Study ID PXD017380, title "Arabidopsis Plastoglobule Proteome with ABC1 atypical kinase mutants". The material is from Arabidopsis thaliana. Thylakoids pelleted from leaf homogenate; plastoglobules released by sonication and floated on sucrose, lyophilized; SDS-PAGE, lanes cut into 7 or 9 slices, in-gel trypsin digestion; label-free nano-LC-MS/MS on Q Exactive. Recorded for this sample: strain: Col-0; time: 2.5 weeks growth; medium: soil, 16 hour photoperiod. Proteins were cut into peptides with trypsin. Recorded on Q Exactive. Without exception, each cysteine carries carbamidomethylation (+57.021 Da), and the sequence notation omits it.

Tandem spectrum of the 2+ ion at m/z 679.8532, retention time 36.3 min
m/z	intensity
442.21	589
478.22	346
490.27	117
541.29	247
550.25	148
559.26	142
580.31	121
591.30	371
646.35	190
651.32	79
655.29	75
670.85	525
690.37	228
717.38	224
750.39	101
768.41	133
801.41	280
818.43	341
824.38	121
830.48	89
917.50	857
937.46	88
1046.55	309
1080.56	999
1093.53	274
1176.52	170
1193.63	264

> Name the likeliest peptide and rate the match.
[Formyl]-HLYVQVIDDTK - good

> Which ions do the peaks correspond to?
y4 (478.22), y5 (591.30), y6 (690.37), y7 (818.43), y8 (917.50), y9 (1080.56), y10 (1193.63), b3 (442.21), b4 (541.29), b6 (768.41), y7-NH3 (801.41), b5-H2O (651.32), b6-H2O (750.39), b9-H2O (1093.53), parent-H2O²⁺ (670.85), internal YVQV (490.27)

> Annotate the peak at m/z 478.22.
That peak, m/z 478.22, is y4: the last 4 residues (DDTK), charge 1+.

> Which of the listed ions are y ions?
y4, y5, y6, y7, y8, y9 and y10.